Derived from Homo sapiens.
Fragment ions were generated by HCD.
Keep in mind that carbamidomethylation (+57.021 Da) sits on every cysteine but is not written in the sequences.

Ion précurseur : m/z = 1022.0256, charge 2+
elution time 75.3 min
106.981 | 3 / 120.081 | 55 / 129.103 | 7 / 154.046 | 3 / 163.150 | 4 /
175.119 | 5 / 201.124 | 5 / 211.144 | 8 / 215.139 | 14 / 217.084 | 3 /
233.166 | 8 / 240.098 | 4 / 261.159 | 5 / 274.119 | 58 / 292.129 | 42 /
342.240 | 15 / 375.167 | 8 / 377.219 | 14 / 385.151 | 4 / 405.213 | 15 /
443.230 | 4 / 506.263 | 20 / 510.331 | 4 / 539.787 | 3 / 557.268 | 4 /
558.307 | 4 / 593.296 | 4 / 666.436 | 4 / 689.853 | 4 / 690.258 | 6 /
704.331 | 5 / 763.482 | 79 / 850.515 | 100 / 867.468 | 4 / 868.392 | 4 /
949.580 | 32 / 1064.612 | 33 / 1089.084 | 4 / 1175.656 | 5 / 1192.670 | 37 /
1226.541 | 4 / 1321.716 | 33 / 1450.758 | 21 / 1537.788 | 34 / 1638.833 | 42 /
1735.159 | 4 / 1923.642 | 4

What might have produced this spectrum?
{"GSFITSEEQDVSPRPAPLL": "99%"}

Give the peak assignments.
y3 342.24, y5 510.33, y6 666.44, y7 763.48, y8 850.52, y9 949.58, y10 1064.61, y11 1192.67, y12 1321.72, y13 1450.76, y14 1537.79, y15 1638.83, b3 292.13, b4 405.21, b5 506.26, b6 593.30, y11-NH3 1175.66, y16-H2O 2+ 867.47, b3-H2O 274.12, b7-H2O 704.33, a4 377.22, PL internal 211.14, IT internal 215.14, SE internal 217.08, FI-CO internal 233.17, FI internal 261.16, immonium F 120.08

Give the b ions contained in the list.
b3, b4, b5 and b6.

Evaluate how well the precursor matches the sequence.
The m/z calculates to 1022.0233, so the error is +2.3 ppm.

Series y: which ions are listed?
y3, y5, y6, y7, y8, y9, y10, y11, y12, y13, y14 and y15.

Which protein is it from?
Alpha-methylacyl-CoA racemase (AMACR, Q9UHK6), residues 313 to 331.